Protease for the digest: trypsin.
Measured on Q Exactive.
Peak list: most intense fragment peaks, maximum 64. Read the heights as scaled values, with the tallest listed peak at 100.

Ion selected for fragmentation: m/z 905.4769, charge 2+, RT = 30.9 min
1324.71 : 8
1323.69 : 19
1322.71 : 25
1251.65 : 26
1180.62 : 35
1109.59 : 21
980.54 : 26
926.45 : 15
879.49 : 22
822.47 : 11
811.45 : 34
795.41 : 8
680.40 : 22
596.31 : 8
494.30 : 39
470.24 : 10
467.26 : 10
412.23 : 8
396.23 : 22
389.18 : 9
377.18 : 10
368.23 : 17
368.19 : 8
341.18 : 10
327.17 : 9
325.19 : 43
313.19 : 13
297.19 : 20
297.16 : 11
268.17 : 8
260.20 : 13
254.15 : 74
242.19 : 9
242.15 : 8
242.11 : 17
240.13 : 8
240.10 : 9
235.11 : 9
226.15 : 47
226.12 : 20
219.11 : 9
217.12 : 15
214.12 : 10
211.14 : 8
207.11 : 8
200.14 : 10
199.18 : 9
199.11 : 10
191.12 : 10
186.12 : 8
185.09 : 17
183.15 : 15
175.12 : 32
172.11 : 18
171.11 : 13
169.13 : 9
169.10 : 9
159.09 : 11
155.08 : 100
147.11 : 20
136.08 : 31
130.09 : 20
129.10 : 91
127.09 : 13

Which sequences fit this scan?
FSPGVAAAETGAASVSFIK
Est. probability: 0.99

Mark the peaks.
129.10 y1-H2O; 130.09 y1-NH3; 147.11 y1; 207.11 a2; 214.12 int. AAA; 235.11 b2; 242.11 int. SPG; 242.15 int. VAA; 242.19 y2-H2O; 254.15 int. PGV; 260.20 y2; 313.19 int. VAAA; 325.19 int. PGVA; 341.18 int. SPGV; 389.18 b4; 396.23 int. PGVAA; 467.26 int. PGVAAA; 470.24 b5-H2O; 494.30 y4; 680.40 y6; 822.47 y8; 879.49 y9; 980.54 y10; 1109.59 y11; 1180.62 y12; 1251.65 y13; 1322.71 y14

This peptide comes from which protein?
4-hydroxythreonine-4-phosphate dehydrogenase (pdxA, A0A0K2G7I5), residues 100 to 118.